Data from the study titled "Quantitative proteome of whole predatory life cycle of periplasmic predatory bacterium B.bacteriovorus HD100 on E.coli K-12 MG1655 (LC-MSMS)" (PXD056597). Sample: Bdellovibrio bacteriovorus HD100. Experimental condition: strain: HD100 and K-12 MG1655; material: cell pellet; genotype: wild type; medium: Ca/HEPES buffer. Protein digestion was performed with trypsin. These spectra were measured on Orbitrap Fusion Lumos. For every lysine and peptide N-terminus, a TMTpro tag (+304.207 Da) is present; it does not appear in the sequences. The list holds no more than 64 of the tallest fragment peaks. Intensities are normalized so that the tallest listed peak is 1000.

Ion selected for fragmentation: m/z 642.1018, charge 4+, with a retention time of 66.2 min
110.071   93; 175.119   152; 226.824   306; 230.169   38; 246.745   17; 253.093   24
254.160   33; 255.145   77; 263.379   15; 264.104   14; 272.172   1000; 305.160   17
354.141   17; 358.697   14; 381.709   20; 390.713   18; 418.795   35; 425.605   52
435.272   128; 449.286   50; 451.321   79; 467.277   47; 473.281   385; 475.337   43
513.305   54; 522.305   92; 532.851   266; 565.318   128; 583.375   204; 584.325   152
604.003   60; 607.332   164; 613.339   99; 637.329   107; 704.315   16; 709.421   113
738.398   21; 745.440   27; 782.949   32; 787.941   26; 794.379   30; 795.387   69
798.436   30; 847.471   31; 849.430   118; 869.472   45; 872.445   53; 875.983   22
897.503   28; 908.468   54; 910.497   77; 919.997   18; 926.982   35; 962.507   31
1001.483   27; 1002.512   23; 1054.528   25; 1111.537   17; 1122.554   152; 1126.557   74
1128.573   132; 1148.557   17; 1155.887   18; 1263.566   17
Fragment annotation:
mz,ion
175.119,y1
272.172,y2
872.445,y8
1001.483,y9
1148.557,y10
418.795,b2++
475.337,b3++
532.851,b4++
583.375,b5++
709.421,b7++
473.281,b7+++
782.949,b8++
522.305,b8+++
847.471,b9++
565.318,b9+++
875.983,b10++
584.325,b10+++
613.339,b11+++
254.160,y2-H2O
255.145,y2-NH3
910.497,b11-H2O++
253.093,int(HD)
354.141,int(DTH)
110.071,imm. H
Top hit: VKIDTHDFEGSIEVDPR (confidence 0.99)
PTMs: only the fixed ones; Chemical formula: C101[13C]14H183N25[15N]4O36; Calculated monoisotopic mass: 2564.3732 Da; Error: +1.9 ppm; Cleavages seen: 11 of 16; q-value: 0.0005; From protein: Coproporphyrinogen-III oxidase (hemN, Q6MHT5); Observed mass: 2564.378 Da; Order not fixed by the main ion series: V1-K2, H6-D7, I12-D15